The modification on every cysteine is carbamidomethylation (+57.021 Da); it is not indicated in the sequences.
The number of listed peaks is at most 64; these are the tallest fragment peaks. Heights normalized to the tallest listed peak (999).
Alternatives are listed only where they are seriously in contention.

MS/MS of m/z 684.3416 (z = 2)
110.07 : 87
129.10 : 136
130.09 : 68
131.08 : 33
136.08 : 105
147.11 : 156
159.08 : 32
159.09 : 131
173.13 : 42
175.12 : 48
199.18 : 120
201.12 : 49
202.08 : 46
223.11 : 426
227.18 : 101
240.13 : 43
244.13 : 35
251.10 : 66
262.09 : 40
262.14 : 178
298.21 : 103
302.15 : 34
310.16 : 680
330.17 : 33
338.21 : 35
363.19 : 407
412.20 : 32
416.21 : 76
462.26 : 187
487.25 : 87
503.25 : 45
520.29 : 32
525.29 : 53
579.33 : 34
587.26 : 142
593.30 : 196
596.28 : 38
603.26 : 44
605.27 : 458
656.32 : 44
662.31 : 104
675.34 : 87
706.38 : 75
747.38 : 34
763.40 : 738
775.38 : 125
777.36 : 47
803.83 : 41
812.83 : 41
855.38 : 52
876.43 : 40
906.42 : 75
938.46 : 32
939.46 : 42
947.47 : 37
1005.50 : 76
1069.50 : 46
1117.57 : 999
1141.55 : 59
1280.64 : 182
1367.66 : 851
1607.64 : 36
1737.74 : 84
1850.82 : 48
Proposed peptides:
1. SYK[+226.0776]GLMVTDK, probable
Theoretical neutral mass: 1366.6625 Da
Share of listed intensity explained: 70%
Neutral mass: 1366.669 Da
Order not fixed by the main ion series: none
Interpreted peaks: 1117.57 [y8]; 1367.66 [prec]; 763.40 [y7]; 605.27 [b3]; 223.11 [a2]; 363.19 [y3]; 593.30 [y5]; 462.26 [y4]; 1280.64 [y9]; 262.14 [y2]; 147.11 [y1]; 587.26 [b3-H2O]; 129.10 [y1-H2O]; 775.38 [b5]; 136.08 [imm(Y)]; 675.34 [prec-H2O^2+]; 1005.50 [b7]; 906.42 [b6]; 706.38 [y6]; 130.09 [y1-NH3]; 251.10 [b2]; 525.29 [internal K[+226.0776]GL]; 201.12 [internal VT]; 503.25 [b7^2+]; 656.32 [internal K[+226.0776]GLM]; 173.13 [internal VT-CO]; 244.13 [y2-H2O]; 302.15 [internal GLM]; 412.20 [internal K[+226.0776]G]

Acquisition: The sample is from Arabidopsis thaliana. The sample: strain: Col-0; material: root; treatment: biotin 150 µM, 1 h; extract: streptavidin pull-down of biotinylated proteins. Protease for the digest: trypsin. Instrument: Q Exactive HF. The software merged each recognised isotope cluster into one peak at charge 1.